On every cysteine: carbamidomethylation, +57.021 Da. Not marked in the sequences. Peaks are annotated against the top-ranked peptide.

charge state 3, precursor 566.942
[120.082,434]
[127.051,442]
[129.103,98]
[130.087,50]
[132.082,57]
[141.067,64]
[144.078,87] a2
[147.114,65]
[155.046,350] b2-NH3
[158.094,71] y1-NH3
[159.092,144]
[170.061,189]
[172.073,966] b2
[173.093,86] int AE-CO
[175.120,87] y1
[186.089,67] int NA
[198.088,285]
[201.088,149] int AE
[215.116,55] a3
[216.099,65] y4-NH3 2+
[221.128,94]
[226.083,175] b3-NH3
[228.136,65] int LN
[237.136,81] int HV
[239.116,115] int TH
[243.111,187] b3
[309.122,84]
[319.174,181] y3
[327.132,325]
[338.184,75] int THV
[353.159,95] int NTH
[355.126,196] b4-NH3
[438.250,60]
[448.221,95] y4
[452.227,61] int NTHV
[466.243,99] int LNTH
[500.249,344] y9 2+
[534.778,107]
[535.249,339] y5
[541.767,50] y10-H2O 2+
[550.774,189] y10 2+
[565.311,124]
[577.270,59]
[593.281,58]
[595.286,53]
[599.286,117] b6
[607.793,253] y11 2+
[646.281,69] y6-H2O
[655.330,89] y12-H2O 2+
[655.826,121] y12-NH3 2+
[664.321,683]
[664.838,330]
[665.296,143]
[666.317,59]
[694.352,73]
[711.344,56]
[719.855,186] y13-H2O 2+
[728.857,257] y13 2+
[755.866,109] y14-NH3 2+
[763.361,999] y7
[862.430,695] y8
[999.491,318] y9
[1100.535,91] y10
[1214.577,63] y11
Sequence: GNAELNTHVVESESGR
Confidence: 99%
Formula: C68H111N23O28; Protein: Vitelline membrane outer layer protein 1 homolog (VMO1, A0A9L0SQR9); Protein positions: 87-102; Organism: Equus caballus; Observed mass: 1697.804 Da; Order not fixed by the main ion series: G1-N2, E4-L5, V10-E11, S14-G15

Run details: Origin (species): Equus caballus. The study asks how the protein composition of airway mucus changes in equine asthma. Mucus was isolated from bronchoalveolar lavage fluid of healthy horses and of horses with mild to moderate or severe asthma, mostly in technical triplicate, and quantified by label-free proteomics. Protease used: trypsin. Recorded with HCD fragmentation (instrument: Q Exactive HF).